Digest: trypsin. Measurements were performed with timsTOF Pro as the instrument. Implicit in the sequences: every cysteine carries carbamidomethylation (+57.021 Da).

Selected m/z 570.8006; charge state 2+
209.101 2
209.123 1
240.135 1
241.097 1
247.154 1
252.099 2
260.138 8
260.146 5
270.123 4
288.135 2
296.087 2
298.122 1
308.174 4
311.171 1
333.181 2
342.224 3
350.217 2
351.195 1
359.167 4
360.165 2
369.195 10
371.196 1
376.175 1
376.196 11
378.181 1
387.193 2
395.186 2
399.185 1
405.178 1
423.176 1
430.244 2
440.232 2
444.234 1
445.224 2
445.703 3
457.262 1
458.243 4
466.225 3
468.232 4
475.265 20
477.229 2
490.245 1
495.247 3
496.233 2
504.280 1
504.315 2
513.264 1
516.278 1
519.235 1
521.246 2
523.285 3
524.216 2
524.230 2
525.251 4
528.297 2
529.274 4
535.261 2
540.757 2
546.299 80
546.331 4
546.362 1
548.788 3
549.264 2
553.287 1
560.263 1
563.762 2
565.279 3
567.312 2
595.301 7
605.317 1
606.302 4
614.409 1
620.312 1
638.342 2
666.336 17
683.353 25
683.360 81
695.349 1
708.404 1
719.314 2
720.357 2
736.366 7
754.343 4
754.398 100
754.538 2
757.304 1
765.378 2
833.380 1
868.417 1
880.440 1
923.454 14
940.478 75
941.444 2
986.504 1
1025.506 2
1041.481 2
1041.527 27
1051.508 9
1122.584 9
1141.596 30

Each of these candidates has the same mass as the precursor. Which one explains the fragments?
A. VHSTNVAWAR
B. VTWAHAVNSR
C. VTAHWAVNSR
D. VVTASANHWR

(B)
b and y ions with a match: 1 for A, 11 for B, 8 for C and 1 for D.

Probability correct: 99%
Marked peaks:
270.123	int(TW-H2O)
288.135	int(TW)
308.174	int(HAV)
333.181	y(6)-H2O++
359.167	y(3)-NH3
369.195	b(3)-H2O
376.196	y(3)
395.186	int(WAH)
430.244	a(4)
440.232	b(8)++
458.243	b(4)
466.225	int(WAHA)
475.265	y(4)
496.233	int(TWAH)
529.274	y(5)-NH3
546.299	y(5)
595.301	b(5)
638.342	a(6)
666.336	b(6)
683.360	y(6)
754.398	y(7)
923.454	y(8)-NH3
940.478	y(8)
1041.527	y(9)